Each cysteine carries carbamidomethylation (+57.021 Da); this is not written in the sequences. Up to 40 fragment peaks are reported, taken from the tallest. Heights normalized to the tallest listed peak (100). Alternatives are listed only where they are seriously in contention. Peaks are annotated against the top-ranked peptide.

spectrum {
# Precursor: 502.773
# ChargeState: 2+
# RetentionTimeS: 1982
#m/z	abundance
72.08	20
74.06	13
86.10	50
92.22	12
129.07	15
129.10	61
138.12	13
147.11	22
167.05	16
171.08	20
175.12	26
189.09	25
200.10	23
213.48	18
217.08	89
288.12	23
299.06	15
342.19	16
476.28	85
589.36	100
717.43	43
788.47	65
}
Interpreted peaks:
175.12: y1 +R
476.28: y4 +STI
589.36: y5 +L
717.43: y6 +Q
788.47: y7 +A
217.08: b2 +TD
288.12: b3 +A
74.06: a1
189.09: a2
200.10: internal AQ
86.10: imm. L/I
Peptide call: TDAQLSTIR (0.99)
Molecular formula: C41H73N13O16
Monoisotopic mass: 1003.5298 Da
Matched intensity: 70%
Backbone bonds with an ion: 5 of 8
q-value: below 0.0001

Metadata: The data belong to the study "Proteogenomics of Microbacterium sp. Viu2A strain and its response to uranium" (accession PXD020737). This one is from Microbacterium sp. Peptides were produced with trypsin as the protease. Instrument | Q Exactive HF.